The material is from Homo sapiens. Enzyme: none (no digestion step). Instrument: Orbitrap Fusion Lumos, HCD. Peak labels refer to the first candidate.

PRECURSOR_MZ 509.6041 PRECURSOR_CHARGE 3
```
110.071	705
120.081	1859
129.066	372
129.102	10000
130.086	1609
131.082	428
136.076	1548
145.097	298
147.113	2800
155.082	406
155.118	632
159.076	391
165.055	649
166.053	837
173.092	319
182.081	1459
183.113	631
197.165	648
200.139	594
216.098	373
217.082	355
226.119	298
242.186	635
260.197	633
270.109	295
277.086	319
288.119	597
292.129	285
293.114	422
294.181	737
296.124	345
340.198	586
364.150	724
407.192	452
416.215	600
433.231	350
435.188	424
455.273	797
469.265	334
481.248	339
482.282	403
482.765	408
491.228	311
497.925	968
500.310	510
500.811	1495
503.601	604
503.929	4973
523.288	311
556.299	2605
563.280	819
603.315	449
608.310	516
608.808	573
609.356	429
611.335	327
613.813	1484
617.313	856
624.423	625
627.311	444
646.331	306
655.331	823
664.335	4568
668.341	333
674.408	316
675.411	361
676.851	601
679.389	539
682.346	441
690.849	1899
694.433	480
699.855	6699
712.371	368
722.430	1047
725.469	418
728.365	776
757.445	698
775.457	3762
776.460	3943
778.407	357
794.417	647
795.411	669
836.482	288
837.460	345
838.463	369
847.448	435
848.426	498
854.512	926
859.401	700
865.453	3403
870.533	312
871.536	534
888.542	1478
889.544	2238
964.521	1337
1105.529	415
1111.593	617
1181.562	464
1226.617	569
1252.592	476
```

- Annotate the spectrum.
  y1 +K 147.11
y2 +F 294.18
y5 +AGT 523.29
y6 +R 679.39
y6^2+ 340.20
y7 +D 794.42
y8 +A 865.45
y8^2+ 433.23
y9 +V 964.52
y9^2+ 482.77
y10 +F 1111.59
y10^2+ 556.30
y11 +D 1226.62
y11^2+ 613.81
y12^2+ +T 664.34
y13^2+ +A 699.86
b2 +KA 200.14
b4 +TD 416.22
b5 +F 563.28
b12^2+ 617.31
b13^2+ +F 690.85
y1-18 129.10
y1-17 130.09
y8-18 847.45
y12-18^2+ 655.33
b2-17 183.11
b12-18^2+ 608.31
b12-17^2+ 608.81
precursor-18^3+ 503.60
precursor-17^3+ 503.93
int AG 129.07
int GT-28 131.08
int AT-28 145.10
int AT-18 155.08
int GT 159.08
int AT 173.09
int TD 217.08
int ATD-18 270.11
int ATD 288.12
int TDF 364.15
int ATDF 435.19
immonium F 120.08

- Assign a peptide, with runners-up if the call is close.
  1. KATDFVADRAGTFK [99%]

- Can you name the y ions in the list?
  y1, y2, y5, y6, y7, y8, y9, y10, y11, y12 and y13.

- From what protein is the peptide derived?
  Isocitrate dehydrogenase [NADP], mitochondrial (IDH2, P48735), residues 180 to 193.